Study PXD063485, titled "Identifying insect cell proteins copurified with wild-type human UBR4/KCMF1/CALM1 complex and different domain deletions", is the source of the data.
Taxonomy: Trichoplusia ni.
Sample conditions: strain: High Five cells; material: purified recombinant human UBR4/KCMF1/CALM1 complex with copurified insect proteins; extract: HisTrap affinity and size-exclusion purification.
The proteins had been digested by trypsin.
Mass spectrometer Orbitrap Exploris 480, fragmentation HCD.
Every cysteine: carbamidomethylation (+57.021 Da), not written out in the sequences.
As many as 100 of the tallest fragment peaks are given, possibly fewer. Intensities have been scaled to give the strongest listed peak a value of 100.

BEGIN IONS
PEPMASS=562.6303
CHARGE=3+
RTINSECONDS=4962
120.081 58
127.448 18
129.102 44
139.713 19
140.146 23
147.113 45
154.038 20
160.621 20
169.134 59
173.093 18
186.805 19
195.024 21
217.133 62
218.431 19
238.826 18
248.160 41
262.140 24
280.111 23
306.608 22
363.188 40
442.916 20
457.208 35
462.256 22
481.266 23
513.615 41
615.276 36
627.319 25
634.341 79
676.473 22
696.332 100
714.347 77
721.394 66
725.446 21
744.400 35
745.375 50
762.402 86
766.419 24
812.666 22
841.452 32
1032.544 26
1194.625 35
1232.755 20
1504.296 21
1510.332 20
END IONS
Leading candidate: VPPFDASPLQATVTDK
Conf.: very high, 99%
Modified residues: none
Monoisotopic mass: 1684.8672 Da
Precursor mass error: +1.1 ppm
Matched intensity: 51%
Backbone bonds with an ion: 9 of 15
Species: Trichoplusia ni
Neutral mass: 1684.869 Da
Order not shown by the fragments: V1-P2, P3-A6, P8-L9, A11-T12
What each peak is: 696.332 is b7-H2O; 762.402 is y7; 634.341 is y6; 714.347 is b7; 169.134 is a2; 120.081 is imm. F; 745.375 is y14^2+; 147.113 is y1; 129.102 is y1-H2O; 363.188 is y3; 615.276 is internal PPFDAS; 457.208 is internal PPFD; 627.319 is b6; 262.140 is y2; 462.256 is y4; 173.093 is y3-H2O^2+